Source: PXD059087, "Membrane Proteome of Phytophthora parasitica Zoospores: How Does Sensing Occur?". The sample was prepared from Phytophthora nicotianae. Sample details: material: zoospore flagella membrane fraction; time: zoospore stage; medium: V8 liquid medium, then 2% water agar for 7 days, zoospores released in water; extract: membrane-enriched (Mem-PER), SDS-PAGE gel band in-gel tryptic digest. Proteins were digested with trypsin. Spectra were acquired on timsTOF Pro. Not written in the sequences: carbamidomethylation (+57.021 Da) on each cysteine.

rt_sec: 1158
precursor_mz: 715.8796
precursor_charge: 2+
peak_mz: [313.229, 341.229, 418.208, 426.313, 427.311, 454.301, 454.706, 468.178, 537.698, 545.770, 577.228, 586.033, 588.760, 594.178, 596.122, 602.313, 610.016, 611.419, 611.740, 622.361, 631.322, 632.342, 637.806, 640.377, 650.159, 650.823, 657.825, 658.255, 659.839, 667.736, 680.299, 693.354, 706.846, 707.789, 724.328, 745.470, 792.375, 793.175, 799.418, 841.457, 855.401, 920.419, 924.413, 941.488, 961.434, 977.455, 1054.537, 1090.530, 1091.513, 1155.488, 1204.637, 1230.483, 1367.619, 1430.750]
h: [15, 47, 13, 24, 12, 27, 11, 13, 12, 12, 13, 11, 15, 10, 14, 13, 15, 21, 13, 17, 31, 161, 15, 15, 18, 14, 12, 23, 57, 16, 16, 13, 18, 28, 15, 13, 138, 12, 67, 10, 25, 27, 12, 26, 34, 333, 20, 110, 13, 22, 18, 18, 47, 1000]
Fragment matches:
mz,ion
632.342,y6
792.375,y7 +C
920.419,y8 +Q
977.455,y9 +G
1090.530,y10 +I
545.770,y10++
602.313,y11++ +L
454.301,b5
799.418,b8 +GQC
1054.537,b11 +PGT
650.823,y13-NH3++
622.361,b7-NH3
1430.750,precursor
Putative peptide: LGGLIGQCPGTTTR 99%
Mods: only the fixed ones
Molecular formula: C59H103N19O20S
Calculated monoisotopic mass: 1429.7347 Da
Precursor error: +6.9 ppm
Bonds covered: 7 of 13
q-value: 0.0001
Order taken from the database: L1-G3, P9-T11, T12-R14